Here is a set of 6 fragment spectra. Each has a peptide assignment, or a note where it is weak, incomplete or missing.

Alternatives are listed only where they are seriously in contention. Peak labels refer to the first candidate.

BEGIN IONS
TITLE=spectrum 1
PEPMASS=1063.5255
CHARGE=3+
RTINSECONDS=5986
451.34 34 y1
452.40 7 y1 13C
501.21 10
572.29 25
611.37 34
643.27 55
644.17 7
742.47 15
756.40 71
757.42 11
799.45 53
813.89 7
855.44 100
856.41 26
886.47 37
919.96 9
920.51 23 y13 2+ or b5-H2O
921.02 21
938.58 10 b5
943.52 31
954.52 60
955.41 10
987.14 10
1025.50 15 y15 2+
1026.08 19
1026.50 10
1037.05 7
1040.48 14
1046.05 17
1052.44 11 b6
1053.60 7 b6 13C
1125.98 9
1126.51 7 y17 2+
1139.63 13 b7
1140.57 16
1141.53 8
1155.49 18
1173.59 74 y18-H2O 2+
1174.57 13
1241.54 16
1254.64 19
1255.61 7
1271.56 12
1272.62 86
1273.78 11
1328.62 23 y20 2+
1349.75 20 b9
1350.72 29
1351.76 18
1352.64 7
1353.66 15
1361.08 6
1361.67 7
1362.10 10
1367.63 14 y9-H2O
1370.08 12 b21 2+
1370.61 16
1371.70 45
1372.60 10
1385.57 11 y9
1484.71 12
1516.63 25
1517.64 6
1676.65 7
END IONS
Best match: [+304.2071]-LDEYLNSPLPDEIDEN[+0.9840]SMEDIK[+304.2071] - favoured

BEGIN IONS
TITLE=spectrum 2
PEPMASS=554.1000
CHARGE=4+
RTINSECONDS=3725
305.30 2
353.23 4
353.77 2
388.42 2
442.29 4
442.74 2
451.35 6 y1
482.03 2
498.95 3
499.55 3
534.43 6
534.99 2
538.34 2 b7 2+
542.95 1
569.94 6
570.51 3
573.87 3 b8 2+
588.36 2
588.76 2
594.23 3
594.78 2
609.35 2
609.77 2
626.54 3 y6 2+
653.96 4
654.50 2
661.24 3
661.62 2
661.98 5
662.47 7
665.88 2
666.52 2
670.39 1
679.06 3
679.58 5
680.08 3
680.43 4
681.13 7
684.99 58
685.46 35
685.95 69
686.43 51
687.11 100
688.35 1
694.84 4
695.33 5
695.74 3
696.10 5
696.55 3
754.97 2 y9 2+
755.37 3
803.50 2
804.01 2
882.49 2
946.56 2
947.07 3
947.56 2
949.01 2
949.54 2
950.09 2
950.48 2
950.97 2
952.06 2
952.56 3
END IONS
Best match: [+304.2071]-ERN[+0.9840]GLSLAALK[+304.2071]K[+304.2071] - probable
Cleavages seen: 5 of 11
Source protein: Histone H1.5 (H1-5, P16401)

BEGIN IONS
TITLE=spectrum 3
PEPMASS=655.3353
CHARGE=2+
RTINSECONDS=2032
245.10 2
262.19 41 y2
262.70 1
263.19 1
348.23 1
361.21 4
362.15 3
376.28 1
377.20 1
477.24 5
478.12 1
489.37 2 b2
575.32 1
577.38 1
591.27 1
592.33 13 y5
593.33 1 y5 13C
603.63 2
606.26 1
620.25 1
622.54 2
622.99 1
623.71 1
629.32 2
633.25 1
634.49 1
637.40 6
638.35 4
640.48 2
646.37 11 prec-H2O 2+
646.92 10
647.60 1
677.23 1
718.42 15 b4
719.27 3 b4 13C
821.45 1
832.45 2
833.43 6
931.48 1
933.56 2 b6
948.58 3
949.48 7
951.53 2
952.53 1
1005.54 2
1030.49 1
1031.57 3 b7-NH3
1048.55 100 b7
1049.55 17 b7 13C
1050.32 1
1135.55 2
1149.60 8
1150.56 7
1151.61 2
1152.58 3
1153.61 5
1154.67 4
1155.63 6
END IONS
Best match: [+304.2071]-AINDNTN[+0.9840]SR - secure
Cleavages seen: 4 of 8
Source protein: Transmembrane emp24 domain-containing protein 2 (TMED2, Q15363)

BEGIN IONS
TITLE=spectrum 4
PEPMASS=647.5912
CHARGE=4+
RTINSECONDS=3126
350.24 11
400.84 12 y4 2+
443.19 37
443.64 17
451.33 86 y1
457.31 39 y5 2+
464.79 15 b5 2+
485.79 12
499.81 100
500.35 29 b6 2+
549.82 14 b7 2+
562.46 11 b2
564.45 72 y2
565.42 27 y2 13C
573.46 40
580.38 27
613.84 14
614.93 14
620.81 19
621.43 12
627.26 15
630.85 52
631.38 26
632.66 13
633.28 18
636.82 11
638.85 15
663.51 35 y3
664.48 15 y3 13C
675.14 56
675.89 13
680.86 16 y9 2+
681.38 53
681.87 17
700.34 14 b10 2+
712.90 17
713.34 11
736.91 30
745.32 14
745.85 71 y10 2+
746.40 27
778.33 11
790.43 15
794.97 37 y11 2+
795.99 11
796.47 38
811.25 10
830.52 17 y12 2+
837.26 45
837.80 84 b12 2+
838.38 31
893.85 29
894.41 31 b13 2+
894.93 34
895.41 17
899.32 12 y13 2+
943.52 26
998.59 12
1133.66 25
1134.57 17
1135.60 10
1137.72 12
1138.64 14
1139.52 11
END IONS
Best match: [+304.2071]-Q[+0.9840]QTQHAVEGDC[+57.0215]DIHVLK[+304.2071] - uncertain / [+304.2071]-QQ[+0.9840]TQHAVEGDC[+57.0215]DIHVLK[+304.2071] - outside chance / [+304.2071]-QQTQ[+0.9840]HAVEGDC[+57.0215]DIHVLK[+304.2071] - outside chance
Source protein: Alpha-2-HS-glycoprotein (AHSG, P12763)

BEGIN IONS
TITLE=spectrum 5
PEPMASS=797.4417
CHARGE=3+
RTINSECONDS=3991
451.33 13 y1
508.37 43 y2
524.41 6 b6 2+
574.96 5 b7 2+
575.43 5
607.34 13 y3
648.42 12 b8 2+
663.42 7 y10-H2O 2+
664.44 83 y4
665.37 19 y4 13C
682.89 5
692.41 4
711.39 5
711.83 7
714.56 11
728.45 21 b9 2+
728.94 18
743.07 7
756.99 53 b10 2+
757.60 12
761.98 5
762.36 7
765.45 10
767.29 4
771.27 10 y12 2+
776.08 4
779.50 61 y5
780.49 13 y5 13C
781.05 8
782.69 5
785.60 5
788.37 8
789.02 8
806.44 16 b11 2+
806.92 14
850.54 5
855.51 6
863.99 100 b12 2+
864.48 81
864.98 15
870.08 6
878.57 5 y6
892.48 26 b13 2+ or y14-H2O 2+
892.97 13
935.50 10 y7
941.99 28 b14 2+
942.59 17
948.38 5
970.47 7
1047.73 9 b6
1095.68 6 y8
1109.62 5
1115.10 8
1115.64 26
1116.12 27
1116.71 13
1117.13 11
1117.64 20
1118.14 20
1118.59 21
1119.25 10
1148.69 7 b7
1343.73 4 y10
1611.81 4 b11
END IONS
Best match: [+304.2071]-QRPYVVTFC[+57.0215]GVN[+0.9840]GVGK[+304.2071] - secure
Cleavages seen: 11 of 15
Source protein: Signal recognition particle receptor subunit alpha (SRPRA, P08240)

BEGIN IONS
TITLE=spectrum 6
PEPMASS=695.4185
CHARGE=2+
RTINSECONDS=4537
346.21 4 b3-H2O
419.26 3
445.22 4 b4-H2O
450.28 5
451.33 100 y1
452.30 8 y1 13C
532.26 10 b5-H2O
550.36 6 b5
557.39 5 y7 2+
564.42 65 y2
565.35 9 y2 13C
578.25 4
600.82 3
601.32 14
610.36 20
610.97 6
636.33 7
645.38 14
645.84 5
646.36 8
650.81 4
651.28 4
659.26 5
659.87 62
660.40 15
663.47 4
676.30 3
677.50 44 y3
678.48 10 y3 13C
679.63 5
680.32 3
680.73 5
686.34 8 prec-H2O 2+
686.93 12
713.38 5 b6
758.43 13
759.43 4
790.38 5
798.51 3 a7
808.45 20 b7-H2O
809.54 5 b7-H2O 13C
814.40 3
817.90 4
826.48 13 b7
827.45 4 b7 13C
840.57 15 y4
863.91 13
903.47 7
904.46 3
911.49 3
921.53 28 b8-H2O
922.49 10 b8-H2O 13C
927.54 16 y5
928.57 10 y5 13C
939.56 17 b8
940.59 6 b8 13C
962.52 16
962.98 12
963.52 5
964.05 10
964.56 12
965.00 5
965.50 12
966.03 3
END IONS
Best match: LYSVSYLLK[+304.2071] - secure
Cleavages seen: 6 of 8
Source protein: Filamin-A (FLNA, P21333)

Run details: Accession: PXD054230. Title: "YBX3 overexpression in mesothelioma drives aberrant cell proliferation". The sample originates from Homo sapiens. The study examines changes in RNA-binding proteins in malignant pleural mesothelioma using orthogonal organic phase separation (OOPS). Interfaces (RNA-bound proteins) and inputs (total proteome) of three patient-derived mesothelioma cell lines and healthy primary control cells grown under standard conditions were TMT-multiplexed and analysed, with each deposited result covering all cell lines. The enzyme used for digestion was trypsin. Mass spectrometer Orbitrap Fusion Lumos, fragmentation CID. MS2 resolution: low (0.5 m/z tolerance).